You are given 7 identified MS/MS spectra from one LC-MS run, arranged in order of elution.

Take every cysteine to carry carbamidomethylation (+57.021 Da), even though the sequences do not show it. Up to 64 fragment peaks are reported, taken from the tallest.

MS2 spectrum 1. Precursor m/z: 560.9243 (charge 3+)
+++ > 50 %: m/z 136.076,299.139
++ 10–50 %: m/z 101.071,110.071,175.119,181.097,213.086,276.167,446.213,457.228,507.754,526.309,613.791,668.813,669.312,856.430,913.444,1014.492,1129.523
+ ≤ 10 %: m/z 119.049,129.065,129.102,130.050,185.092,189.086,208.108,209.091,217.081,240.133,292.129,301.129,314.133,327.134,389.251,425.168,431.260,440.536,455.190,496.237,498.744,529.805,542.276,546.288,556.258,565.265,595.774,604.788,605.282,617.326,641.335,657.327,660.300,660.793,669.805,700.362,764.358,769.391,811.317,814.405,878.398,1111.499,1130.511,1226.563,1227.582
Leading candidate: YYQPDTGSQDHITR, very high
Organism: Aedes aegypti
Neutral mass: 1679.751 Da
Residues the ladder does not order: none
Assigned peaks: imm. Q 101.07 | imm. H 110.07 | imm. Y 136.08 | y1 175.12 | internal PD-CO 185.09 | internal DT-CO 189.09 | internal PD 213.09 | internal DT 217.08 | y2 276.17 | internal YQ 292.13 | a2 299.14 | internal PDT 314.13 | b2 327.13 | y3 389.25 | b3 455.19 | y8 2+ 457.23 | y9-H2O 2+ 498.74 | y9 2+ 507.75 | y4 526.31 | y10-H2O 2+ 556.26 | y10 2+ 565.27 | y11-H2O 2+ 604.79 | y11-NH3 2+ 605.28 | y11 2+ 613.79 | y5 641.34 | y12-H2O 2+ 668.81 | y12-NH3 2+ 669.31 | y6 769.39 | y7 856.43 | y8 913.44 | y9 1014.49 | y10-H2O 1111.50 | y10 1129.52 | y11 1226.56

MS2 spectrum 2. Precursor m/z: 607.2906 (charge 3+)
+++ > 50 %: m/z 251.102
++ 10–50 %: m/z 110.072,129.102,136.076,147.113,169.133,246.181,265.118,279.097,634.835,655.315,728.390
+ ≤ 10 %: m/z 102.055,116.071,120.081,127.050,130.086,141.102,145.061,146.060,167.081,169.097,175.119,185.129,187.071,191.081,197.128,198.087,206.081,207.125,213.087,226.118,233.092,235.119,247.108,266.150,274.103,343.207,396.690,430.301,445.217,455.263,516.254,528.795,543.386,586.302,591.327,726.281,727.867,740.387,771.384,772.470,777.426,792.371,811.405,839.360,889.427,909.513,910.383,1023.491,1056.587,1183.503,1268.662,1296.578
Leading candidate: DYSGEPDFHNDIALVK, very high
Neutral mass: 1818.850 Da
Residues the ladder does not order: D1-Y2, G4-E5, H9-D11, A13-L14
Assigned peaks: imm. E 102.06 | imm. H 110.07 | imm. F 120.08 | internal SG-H2O 127.05 | y1-H2O 129.10 | y1-NH3 130.09 | imm. Y 136.08 | internal SG 145.06 | y1 147.11 | internal IA 185.13 | internal GE 187.07 | internal PD 213.09 | y2 246.18 | a2 251.10 | internal SGE 274.10 | b2 279.10 | y4 430.30 | y8 2+ 455.26 | y9 2+ 528.80 | y5 543.39 | y10 2+ 586.30 | y11 2+ 634.84 | internal PDFHND 726.28 | y13 2+ 727.87 | y14 2+ 771.38 | y8 909.51 | y9 1056.59 | y11 1268.66

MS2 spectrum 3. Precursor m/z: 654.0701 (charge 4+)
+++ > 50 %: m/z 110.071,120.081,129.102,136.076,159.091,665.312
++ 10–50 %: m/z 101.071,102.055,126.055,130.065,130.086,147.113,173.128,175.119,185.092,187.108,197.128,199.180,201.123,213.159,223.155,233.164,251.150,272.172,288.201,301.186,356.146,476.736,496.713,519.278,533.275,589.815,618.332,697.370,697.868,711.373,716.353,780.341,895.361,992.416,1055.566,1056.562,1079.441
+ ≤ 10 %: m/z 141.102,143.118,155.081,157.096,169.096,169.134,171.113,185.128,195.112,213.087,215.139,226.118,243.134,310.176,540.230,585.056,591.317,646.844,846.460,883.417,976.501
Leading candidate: KNEFPHQALLGWISPDDPEEYK, very high
Neutral mass: 2612.251 Da
Residues the ladder does not order: K1-A8, P18-E20
Assigned peaks: imm. Q 101.07 | imm. E 102.06 | imm. H 110.07 | imm. F 120.08 | y1-H2O 129.10 | y1-NH3 130.09 | imm. Y 136.08 | internal LG-CO 143.12 | y1 147.11 | internal SP-CO 157.10 | imm. W 159.09 | internal LG 171.11 | internal IS-CO 173.13 | internal SP 185.09 | internal AL 185.13 | internal IS 201.12 | internal PD 213.09 | b2-NH3 226.12 | y2 310.18 | internal PEE 356.15 | b8 2+ 476.74 | y8 2+ 496.71 | b9 2+ 533.28 | y9 2+ 540.23 | b10 2+ 589.82 | b11 2+ 618.33 | y5 665.31 | b12 2+ 711.37 | y6 780.34 | y7 895.36 | y8 992.42 | y9 1079.44

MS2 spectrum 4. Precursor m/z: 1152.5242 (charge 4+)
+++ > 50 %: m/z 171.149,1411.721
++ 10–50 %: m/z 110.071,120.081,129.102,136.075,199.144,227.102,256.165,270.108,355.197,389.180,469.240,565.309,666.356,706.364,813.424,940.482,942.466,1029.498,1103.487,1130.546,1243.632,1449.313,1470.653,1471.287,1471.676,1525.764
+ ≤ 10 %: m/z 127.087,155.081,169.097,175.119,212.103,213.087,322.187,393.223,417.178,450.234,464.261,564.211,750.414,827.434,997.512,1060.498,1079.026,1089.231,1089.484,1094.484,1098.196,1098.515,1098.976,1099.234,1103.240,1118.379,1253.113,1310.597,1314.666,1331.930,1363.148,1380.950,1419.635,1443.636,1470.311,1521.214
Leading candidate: VVGPDFM(ox)EM(ox)YDLHTSQGYSNFYNPEKNPALTSEFTTAAFR, very high
Neutral mass: 4606.068 Da
Residues the ladder does not order: P4-H13, T14-Q16, G17-Y18, S19-F21, Y22-N23, P24-E25
Assigned peaks: imm. H 110.07 | imm. F 120.08 | internal GP-CO 127.09 | imm. Y 136.08 | internal GP 155.08 | internal PA 169.10 | a2 171.15 | y1 175.12 | b2 199.14 | internal NP 212.10 | internal PD 213.09 | internal PE 227.10 | b3 256.17 | internal GPD 270.11 | y2 322.19 | internal PEK 355.20 | y3 393.22 | internal GPDF 417.18 | b5-H2O 450.23 | y4 464.26 | internal NPEK 469.24 | y5 565.31 | y6 666.36 | y13 2+ 706.36 | y7 813.42 | y15 2+ 827.43 | y17 2+ 940.48 | y8 942.47 | y9 1029.50 | y19 2+ 1079.03 | y10 1130.55 | y11 1243.63 | y22 2+ 1253.11 | y12 1314.67 | y24 2+ 1363.15 | y13 1411.72 | y38 3+ 1470.31 | y38 3+ 13C 1470.65 | y27 2+ 1521.21 | y14 1525.76

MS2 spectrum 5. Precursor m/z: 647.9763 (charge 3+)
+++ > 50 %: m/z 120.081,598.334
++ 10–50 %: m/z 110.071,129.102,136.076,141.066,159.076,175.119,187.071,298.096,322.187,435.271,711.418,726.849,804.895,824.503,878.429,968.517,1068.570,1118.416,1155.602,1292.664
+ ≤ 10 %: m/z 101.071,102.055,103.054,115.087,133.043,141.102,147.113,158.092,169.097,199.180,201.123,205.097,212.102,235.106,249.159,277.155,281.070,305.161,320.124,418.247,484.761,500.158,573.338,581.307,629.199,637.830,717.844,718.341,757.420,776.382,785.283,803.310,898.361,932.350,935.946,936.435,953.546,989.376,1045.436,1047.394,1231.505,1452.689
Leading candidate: ADFGVCHSDELLYLFR, very high
Organism: Aedes aegypti
Neutral mass: 1940.907 Da
Residues the ladder does not order: none
Assigned peaks: imm. E 102.06 | imm. H 110.07 | imm. F 120.08 | imm. C(cam) 133.04 | imm. Y 136.08 | y1-NH3 158.09 | a2 159.08 | y1 175.12 | b2 187.07 | internal FG 205.10 | internal LY-CO 249.16 | internal LY 277.16 | internal CH 298.10 | y2-NH3 305.16 | internal DFG 320.12 | y2 322.19 | y3-NH3 418.25 | y3 435.27 | internal CHSD 500.16 | y4-NH3 581.31 | y4 598.33 | y10-H2O 2+ 637.83 | y5 711.42 | y11-H2O 2+ 717.84 | y11-NH3 2+ 718.34 | y11 2+ 726.85 | y12 2+ 776.38 | y13 2+ 804.90 | y6 824.50 | y14 2+ 878.43 | y15 2+ 935.95 | y7 953.55 | b9 989.38 | y8 1068.57 | b10 1118.42 | y9 1155.60 | b11 1231.51 | y10 1292.66 | y11 1452.69

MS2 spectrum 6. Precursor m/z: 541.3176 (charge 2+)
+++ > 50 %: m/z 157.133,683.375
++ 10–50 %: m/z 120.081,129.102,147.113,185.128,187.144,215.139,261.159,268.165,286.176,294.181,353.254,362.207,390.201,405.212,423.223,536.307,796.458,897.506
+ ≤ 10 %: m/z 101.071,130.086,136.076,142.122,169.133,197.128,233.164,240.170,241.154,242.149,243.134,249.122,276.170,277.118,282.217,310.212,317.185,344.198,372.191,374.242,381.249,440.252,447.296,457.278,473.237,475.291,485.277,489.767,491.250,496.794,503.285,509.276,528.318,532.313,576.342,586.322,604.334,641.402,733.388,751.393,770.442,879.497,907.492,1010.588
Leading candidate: ALTLFLEFK, very high
Organism: Aedes aegypti
Neutral mass: 1080.621 Da
Residues the ladder does not order: none
Assigned peaks: imm. F 120.08 | y1-H2O 129.10 | y1-NH3 130.09 | y1 147.11 | a2 157.13 | b2 185.13 | internal LT-CO 187.14 | internal LT-H2O 197.13 | internal LT 215.14 | internal LF-CO 233.16 | internal LE 243.13 | internal EF-CO 249.12 | internal LF 261.16 | b3-H2O 268.17 | y2-H2O 276.17 | internal EF 277.12 | b3 286.18 | y2 294.18 | internal TLF-H2O 344.20 | internal TLF 362.21 | internal FLE-H2O 372.19 | internal LFL 374.24 | b4-H2O 381.25 | internal FLE 390.20 | y3-H2O 405.21 | y3 423.22 | y7-H2O 2+ 440.25 | internal LTLF 475.29 | y8-H2O 2+ 496.79 | internal LFLE 503.29 | b5-H2O 528.32 | precursor-H2O 2+ 532.31 | y4 536.31 | b6-H2O 641.40 | y5 683.38 | b7-H2O 770.44 | y6 796.46 | y7-H2O 879.50 | y7 897.51 | y8 1010.59

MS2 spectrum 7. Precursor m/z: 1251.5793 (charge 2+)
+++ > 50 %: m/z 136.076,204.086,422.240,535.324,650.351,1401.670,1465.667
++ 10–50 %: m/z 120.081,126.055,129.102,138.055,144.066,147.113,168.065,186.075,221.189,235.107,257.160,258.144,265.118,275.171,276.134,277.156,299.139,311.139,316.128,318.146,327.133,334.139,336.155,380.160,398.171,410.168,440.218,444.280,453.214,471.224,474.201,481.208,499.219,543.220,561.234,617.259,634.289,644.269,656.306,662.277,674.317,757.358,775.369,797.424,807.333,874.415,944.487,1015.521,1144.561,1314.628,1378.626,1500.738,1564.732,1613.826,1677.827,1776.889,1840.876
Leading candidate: YTSFYYLVSSM(ox)EAFFDIFQK, very high
Organism: Aedes aegypti
Neutral mass: 2501.144 Da
Residues the ladder does not order: Y1-T2, S3-F4, S10-M11
Assigned peaks: imm. F 120.08 | y1-H2O 129.10 | imm. Y 136.08 | y1 147.11 | internal SF 235.11 | y2-H2O 257.16 | y2-NH3 258.14 | b2 265.12 | y2 275.17 | internal FQ 276.13 | internal YL 277.16 | internal YY-CO 299.14 | internal FY 311.14 | internal TSF-H2O 318.15 | internal YY 327.13 | b3-H2O 334.14 | internal TSF 336.16 | internal SFY-H2O 380.16 | internal SFY 398.17 | internal FFD 410.17 | y3 422.24 | internal YYL 440.22 | a4 471.22 | internal FYY 474.20 | b4-H2O 481.21 | b4 499.22 | y4 535.32 | internal SFYY 561.23 | a5 634.29 | b5-H2O 644.27 | y5 650.35 | b5 662.28 | y6 797.42 | b6-H2O 807.33 | y7 944.49 | y8 1015.52 | y9 1144.56 | y11-CH4SO 1314.63 | y11 1378.63 | y12-CH4SO 1401.67 | y12 1465.67 | y13-CH4SO 1500.74 | y13 1564.73 | y14-CH4SO 1613.83 | y14 1677.83 | y15-CH4SO 1776.89 | y15 1840.88

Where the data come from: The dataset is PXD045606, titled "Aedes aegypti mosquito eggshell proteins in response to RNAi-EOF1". Organism: Aedes aegypti aegypti. Experimental condition: material: eggshell from mature ovarian follicles; extract: 6 M guanidine hydrochloride extraction, gel band; time: 4 days after blood meal. The proteins underwent trypsin digestion. MS used: Q Exactive Plus.